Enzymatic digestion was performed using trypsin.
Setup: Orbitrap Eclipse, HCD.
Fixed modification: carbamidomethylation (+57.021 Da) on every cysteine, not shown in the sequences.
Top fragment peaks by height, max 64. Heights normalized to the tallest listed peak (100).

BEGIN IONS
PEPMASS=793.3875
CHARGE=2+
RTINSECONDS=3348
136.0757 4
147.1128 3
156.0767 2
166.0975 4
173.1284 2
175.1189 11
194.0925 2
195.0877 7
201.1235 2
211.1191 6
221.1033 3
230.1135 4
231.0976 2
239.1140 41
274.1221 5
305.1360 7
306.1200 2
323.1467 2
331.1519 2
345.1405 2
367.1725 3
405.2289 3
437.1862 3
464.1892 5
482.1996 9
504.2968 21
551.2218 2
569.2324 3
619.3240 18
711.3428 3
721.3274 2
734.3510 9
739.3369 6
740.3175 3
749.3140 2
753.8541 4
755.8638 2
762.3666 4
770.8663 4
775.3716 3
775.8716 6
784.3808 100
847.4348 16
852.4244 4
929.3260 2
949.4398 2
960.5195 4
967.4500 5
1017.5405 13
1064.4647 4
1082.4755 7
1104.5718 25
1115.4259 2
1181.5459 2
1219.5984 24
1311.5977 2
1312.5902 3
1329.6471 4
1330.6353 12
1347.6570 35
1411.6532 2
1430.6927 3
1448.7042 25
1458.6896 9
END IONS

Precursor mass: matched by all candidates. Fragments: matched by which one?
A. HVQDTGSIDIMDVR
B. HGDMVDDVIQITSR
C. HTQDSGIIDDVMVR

C.

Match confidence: almost certain
Fragment ions: {"y1+": 175.1189, "y3+": 405.2289, "y4+": 504.2968, "y5+": 619.3240, "y6+": 734.3510, "y7+": 847.4348, "y8+": 960.5195, "y9+": 1017.5405, "y10+": 1104.5718, "y11+": 1219.5984, "y12+": 1347.6570, "y13+": 1448.7042, "b2+": 239.1140, "b3+": 367.1725, "b4+": 482.1996, "b5+": 569.2324, "b7+": 739.3369, "b8+": 852.4244, "b9+": 967.4500, "b10+": 1082.4755, "b11+": 1181.5459, "b12+": 1312.5902, "b13+": 1411.6532, "y12-H2O+": 1329.6471, "y12-NH3+": 1330.6353, "y13-H2O+": 1430.6927, "b2-H2O+": 221.1033, "b4-H2O+": 464.1892, "b5-H2O+": 551.2218, "b7-H2O+": 721.3274, "b9-H2O+": 949.4398, "b10-H2O+": 1064.4647, "a2+": 211.1191, "a7+": 711.3428, "p-H2O++": 784.3808, "int. TQ": 230.1135, "int. TQD": 345.1405}